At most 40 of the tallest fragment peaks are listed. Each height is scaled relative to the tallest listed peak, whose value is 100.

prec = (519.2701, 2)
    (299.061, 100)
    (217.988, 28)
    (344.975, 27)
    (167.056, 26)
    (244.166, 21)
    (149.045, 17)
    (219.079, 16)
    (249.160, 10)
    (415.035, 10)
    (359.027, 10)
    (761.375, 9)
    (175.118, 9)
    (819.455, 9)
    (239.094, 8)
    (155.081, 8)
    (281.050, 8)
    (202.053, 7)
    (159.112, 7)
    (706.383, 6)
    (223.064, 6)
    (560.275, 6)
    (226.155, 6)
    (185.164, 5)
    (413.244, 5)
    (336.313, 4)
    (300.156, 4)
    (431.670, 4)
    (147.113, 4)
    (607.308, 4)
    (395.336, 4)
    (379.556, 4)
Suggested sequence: AM[Oxidation]IVEAYPK, probability 0.99
Modifications: oxidation on M2
Precursor error: -0.6 ppm
Intensity explained: 21%
From protein: Trifunctional enzyme subunit beta, mitochondrial (HADHB, P55084)
Residues: 466-474
Taxon: Homo sapiens
Precursor neutral mass: 1036.526 Da
Peptide ends: one end was not made by the enzyme
Order not fixed by the main ion series: A1-M2, A6-Y7
Identified fragments: 147.113 y1; 155.081 b2-CH4SO; 219.079 b2; 226.155 y2-H2O; 244.166 y2; 560.275 b5; 607.308 y5; 706.383 y6; 819.455 y7

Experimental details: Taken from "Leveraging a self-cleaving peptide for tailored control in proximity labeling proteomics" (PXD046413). Species sampled: Homo sapiens. Recorded for this sample: material: cells; extract: streptavidin pull-down of biotinylated proteins. The proteins underwent trypsin digestion. Note that the instrument was Q Exactive HF. Peaks come from MaxQuant's processed lists, in which most multiply charged fragments are given as 1+.